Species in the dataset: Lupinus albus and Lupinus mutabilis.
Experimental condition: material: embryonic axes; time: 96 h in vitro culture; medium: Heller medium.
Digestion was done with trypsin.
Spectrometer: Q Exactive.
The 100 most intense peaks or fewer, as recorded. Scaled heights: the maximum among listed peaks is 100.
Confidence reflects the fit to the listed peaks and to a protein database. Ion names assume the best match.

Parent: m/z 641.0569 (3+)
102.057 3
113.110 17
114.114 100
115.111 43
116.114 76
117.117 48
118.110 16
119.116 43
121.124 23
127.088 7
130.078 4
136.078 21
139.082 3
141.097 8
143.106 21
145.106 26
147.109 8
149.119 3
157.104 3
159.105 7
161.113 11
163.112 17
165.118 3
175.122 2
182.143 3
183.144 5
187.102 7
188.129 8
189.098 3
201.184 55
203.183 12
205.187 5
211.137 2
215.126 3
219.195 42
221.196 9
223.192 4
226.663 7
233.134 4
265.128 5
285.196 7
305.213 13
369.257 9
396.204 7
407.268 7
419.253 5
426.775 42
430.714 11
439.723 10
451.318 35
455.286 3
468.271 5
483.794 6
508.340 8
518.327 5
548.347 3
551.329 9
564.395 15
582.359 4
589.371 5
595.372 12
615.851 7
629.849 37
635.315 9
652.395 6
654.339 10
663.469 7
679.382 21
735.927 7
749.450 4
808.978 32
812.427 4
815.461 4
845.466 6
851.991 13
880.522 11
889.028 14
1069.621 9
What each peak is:
- reporter ion, 113.110
- reporter ion, 114.114
- reporter ion, 115.111
- reporter ion, 116.114
- reporter ion, 117.117
- reporter ion, 118.110
- reporter ion, 119.116
- imm. Y, 136.078
- intact tag, 305.213
- b1^2+, 369.257
- b2^2+, 426.775
- y1, 451.318
- b3^2+, 455.286
- b4^2+, 483.794
- y2, 564.395
- b6^2+, 629.849
- y3, 663.469
- b7^2+, 679.382
- b8^2+, 735.927
- y7, 1069.621
Call: (+304.21)-K(+304.21)DGGYEVIK(+304.21) (confidence 99%)
Modifications: an iTRAQ 8-plex tag on the N-terminus, an iTRAQ 8-plex tag on K1 and an iTRAQ 8-plex tag on K9; Chemical formula: C66[13C]21H145N20[15N]3O24; Calculated mass: 1920.1448 Da; Error: +2.1 ppm; Bond coverage: 7 of 8; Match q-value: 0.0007; Protein match: Glutamine synthetase (LLUT_LOCUS33636, A0AAV1YEX0); Observed mass: 1920.149 Da; Order taken from the database: Y5-E6